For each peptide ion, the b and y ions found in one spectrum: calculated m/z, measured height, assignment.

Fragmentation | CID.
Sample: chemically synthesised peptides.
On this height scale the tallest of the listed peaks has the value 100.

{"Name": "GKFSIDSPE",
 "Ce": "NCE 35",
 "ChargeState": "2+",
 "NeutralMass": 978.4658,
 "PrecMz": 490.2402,
 "peak_list": [[148.060,2,"y1"],[186.124,16,"b2"],[245.113,100,"y2"],[332.145,59,"y3"],[333.192,17,"b3"],[368.187,1,"b7++"],[416.714,13,"b8++"],[420.224,25,"b4"],[447.172,40,"y4"],[461.729,4,"y8++"],[533.308,75,"b5"],[560.256,15,"y5"],[647.288,11,"y6"],[648.335,63,"b6"],[735.367,60,"b7"],[794.357,36,"y7"],[832.420,2,"b8"]]}

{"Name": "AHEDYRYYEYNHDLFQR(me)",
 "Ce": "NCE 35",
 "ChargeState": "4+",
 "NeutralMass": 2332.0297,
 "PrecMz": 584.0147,
 "peak_list": [[209.103,4,"b2"],[338.146,1,"b3"],[415.219,2,"y6++"],[453.173,24,"b4"],[464.262,4,"y3"],[547.895,3,"b12+++"],[553.773,3,"y8++"],[577.346,6,"y4"],[614.257,2,"b9++"],[616.236,2,"b5"],[623.932,3,"b14+++"],[627.629,100,"y13+++"],[665.971,3,"y14+++"],[692.373,6,"y5"],[695.789,1,"b10++"],[708.985,29,"y15+++"],[752.810,2,"b11++"],[754.672,1,"y16+++"]]}

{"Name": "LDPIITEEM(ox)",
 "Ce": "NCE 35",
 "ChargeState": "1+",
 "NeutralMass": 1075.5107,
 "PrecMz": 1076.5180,
 "peak_list": [[326.171,2,"b3"],[424.138,2,"y3"],[439.255,6,"b4"],[525.186,33,"y4"],[552.339,18,"b5"],[638.270,25,"y5"],[653.387,18,"b6"],[751.354,1,"y6"],[782.429,52,"b7"],[848.407,80,"y7"],[911.472,100,"b8"],[963.434,6,"y8"]]}

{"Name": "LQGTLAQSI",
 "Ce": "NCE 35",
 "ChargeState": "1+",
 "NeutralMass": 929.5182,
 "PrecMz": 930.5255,
 "peak_list": [[299.171,1,"b3"],[347.193,9,"y3"],[400.219,16,"b4"],[418.230,4,"y4"],[513.303,43,"b5"],[531.314,22,"y5"],[584.340,68,"b6"],[632.361,12,"y6"],[689.383,71,"y7"],[712.399,100,"b7"],[799.431,90,"b8"],[817.441,19,"y8"]]}

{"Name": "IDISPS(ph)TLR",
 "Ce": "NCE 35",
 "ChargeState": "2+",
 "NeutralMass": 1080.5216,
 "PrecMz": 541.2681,
 "peak_list": [[175.119,6,"y1"],[229.118,35,"b2"],[278.628,1,"y4++"],[288.203,5,"y2"],[327.155,18,"y5++"],[342.202,25,"b3"],[370.671,2,"y6++"],[389.251,3,"y3"],[427.213,43,"y7++"],[429.234,48,"b4"],[484.726,28,"y8++"],[526.287,6,"b5"],[556.249,21,"y4"],[653.302,100,"y5"],[740.334,89,"y6"],[853.418,65,"y7"],[907.417,5,"b8"],[968.445,12,"y8"]]}

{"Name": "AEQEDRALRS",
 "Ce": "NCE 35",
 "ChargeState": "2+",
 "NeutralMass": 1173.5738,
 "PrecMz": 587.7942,
 "peak_list": [[201.087,5,"b2"],[301.690,86,"y5++"],[329.146,3,"b3"],[359.204,39,"y6++"],[375.235,4,"y3"],[446.272,21,"y4"],[458.188,2,"b4"],[487.754,100,"y8++"],[535.273,72,"b9++"],[552.276,5,"y9++"],[573.215,15,"b5"],[602.373,16,"y5"],[717.400,4,"y6"],[729.316,5,"b6"],[800.353,5,"b7"],[913.437,18,"b8"]]}